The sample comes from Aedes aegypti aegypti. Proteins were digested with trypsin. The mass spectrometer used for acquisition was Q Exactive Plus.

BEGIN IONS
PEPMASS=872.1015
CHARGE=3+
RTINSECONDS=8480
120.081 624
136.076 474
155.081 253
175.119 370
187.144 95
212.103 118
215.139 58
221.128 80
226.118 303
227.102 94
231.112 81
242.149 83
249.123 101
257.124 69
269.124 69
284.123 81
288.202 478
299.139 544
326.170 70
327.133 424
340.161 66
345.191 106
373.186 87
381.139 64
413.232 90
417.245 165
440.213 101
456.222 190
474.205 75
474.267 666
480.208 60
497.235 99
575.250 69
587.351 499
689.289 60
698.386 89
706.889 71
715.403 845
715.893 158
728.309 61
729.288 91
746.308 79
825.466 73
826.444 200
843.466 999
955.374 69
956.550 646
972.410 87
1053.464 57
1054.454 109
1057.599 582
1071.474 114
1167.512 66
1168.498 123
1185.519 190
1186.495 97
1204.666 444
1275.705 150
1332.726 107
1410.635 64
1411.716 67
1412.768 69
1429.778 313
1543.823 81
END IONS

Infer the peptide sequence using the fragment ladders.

With a charge of 3+, the precursor at m/z 872.1015 amounts to 2613.283 Da as a neutral molecule.

y series, reading in from the C-terminus, initial value water plus a proton (19.018):
y1 175.119: +156.101 = R
y2 288.202: +113.083 = L/I
y3 417.245: +129.043 = E
y4 474.267: +57.022 = G
y5 587.351: +113.084 = L/I
y6 715.403: +128.052 = Q
y7 843.466: +128.063 = Q
y8 956.550: +113.084 = L/I
y9 1057.599: +101.049 = T
y10 1204.666: +147.067 = F
y11 1275.705: +71.039 = A
y12 1332.726: +57.021 = G
y13 1429.778: +97.052 = P
y14 1543.823: +114.045 = N
Step from the final y ion to the whole peptide (MH+): 1070.47 = a gap (residues unknown)

With a proton (1.007) as the starting point, the b ladder from the N-terminus reads:
b2 327.133: +326.126 = tentatively Y + Y
b3 474.205: +147.072 = F
b4 575.250: +101.045 = T
b5 689.289: +114.039 = N
b6 746.308: +57.019 = G
b8 972.410: +226.102 = a gap, perhaps E + P
b9 1071.474: +99.064 = V
b10 1185.519: +114.045 = N
b? 1410.635: +225.116 = a gap, perhaps P + Q

Partial sequence: <gap 326.126>FTNG<gap 226.102>VNPGAFTLQQLGELR. L is written for L/I.

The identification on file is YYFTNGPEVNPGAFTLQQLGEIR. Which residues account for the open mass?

- YY: calculated 326.127, observed 326.126
- PE: calculated 226.095, observed 226.102
Calculated mass 2613.286 Da; observed 2613.283 Da.

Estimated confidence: 99%
What each peak is: 175.12 -> y1, 288.20 -> y2, 417.25 -> y3, 474.27 -> y4, 587.35 -> y5, 715.40 -> y6, 843.47 -> y7, 956.55 -> y8, 1057.60 -> y9, 1204.67 -> y10, 1275.71 -> y11, 1332.73 -> y12, 1429.78 -> y13, 1543.82 -> y14, 327.13 -> b2, 474.21 -> b3, 575.25 -> b4, 689.29 -> b5, 746.31 -> b6, 972.41 -> b8, 1071.47 -> b9, 1185.52 -> b10, 1410.64 -> b13, 698.39 -> y6-NH3, 826.44 -> y7-NH3, 413.23 -> y7-H2O(2+), 728.31 -> b6-H2O, 729.29 -> b6-NH3, 955.37 -> b8-NH3, 1053.46 -> b9-H2O, 1054.45 -> b9-NH3, 1167.51 -> b10-H2O, 1168.50 -> b10-NH3, 299.14 -> a2, 155.08 -> int. GP, 187.14 -> int. TL-CO, 212.10 -> int. NP, 215.14 -> int. TL, 221.13 -> int. FT-CO, 226.12 -> int. PGA, 227.10 -> int. PE, 231.11 -> int. FT-H2O, 242.15 -> int. LQ, 249.12 -> int. FT, 257.12 -> int. QQ, 269.12 -> int. NGP, 284.12 -> int. GPE, 326.17 -> int. PEV, 340.16 -> int. NPGA, 373.19 -> int. PGAF, 440.21 -> int. PEVN, 120.08 -> immonium F, 136.08 -> immonium Y